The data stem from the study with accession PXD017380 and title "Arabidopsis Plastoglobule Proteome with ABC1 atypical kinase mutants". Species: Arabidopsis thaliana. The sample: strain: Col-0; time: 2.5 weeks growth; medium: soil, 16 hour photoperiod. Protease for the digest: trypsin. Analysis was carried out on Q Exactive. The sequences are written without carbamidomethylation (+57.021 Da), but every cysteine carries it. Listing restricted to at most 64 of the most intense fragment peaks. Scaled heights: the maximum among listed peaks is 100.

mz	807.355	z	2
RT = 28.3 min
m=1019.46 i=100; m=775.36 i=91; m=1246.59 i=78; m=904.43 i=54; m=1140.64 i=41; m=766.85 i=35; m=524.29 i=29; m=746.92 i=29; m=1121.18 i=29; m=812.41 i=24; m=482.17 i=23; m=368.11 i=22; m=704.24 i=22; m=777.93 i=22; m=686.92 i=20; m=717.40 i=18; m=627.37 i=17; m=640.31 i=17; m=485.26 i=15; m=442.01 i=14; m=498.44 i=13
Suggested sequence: M(ox)GYNIDQHDYSVR [0.90]
PTMs: oxidation on M1 | Matched intensity: 50% | Cleavages seen: 4 of 12 | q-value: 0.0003 | Stretches of unproven order: M1-Y3, N4-I5, Q7-D9, Y10-R13
Labelled peaks: {"y4": 524.29, "precursor-CH4SO^2": 775.36, "y7": 904.43, "y8": 1019.46, "y10": 1246.59}